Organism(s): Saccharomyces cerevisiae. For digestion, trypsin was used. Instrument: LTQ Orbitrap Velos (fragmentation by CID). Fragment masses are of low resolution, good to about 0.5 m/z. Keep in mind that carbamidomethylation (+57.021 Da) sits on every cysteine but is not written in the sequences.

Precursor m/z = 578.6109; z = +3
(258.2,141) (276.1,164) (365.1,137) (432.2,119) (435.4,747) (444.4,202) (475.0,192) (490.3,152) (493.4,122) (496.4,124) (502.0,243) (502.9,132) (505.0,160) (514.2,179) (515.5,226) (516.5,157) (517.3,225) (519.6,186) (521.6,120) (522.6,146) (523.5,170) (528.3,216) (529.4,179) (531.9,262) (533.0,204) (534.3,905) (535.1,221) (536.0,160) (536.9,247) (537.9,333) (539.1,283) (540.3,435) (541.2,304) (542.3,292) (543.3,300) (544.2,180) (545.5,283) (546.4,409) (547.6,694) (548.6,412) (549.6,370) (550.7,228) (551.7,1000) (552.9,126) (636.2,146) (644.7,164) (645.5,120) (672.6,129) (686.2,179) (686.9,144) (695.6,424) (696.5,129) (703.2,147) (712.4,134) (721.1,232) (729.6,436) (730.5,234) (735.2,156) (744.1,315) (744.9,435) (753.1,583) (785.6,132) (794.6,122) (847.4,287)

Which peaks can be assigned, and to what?
276.1 (y2 +EK); 502.0 (y9++); 695.6 (y13++); 753.1 (y14++ +D); 540.3 (y15+++ +N); 847.4 (b8); 551.7 (b11++ +GTP); 794.6 (b15++); 729.6 (y6 or b14++)

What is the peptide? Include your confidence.
1. DNDTSAKDGTPKVEEK 0.99

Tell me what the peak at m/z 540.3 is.
m/z 540.3, ion y15+++, the last 15 residues (NDTSAKDGTPKVEEK), charge 3+.